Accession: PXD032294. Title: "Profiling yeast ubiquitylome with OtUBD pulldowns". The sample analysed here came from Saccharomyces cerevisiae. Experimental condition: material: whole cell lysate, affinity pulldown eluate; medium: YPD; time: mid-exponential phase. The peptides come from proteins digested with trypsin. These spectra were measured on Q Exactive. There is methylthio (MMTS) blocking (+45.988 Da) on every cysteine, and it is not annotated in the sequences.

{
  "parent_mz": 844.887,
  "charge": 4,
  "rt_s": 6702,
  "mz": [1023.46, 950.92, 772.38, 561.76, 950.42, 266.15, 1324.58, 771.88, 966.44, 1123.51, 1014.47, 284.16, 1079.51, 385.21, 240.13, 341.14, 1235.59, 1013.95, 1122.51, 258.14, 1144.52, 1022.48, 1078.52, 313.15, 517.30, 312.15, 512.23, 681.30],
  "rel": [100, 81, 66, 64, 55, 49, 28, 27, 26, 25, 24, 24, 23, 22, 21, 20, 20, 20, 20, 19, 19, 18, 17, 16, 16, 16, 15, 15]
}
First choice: IDPSVTM[Oxidation]MTVEEKPDVTYSDVGGCKDQIEK, doubtful, 30% or IDPSVTMM[Oxidation]TVEEKPDVTYSDVGGCKDQIEK, doubtful, 30% or anything else, tentative, 40%
Positional isomers that this scan does not fully resolve.
Neutral mass: 3375.519 Da
Ion assignments (top candidate): 258.14 -> y(2)-H2O, 266.15 -> internal PSV-H2O, 284.16 -> internal PSV, 312.15 -> internal PDV, 385.21 -> internal PSVT, 512.23 -> y(9)++, 517.30 -> y(4), 561.76 -> y(10)++, 950.42 -> y(17)++, 950.92 -> y(17)++ M+1, 966.44 -> y(8), 1014.47 -> y(18)++, 1023.46 -> y(9), 1122.51 -> y(10), 1123.51 -> y(10) M+1, 1324.58 -> y(12)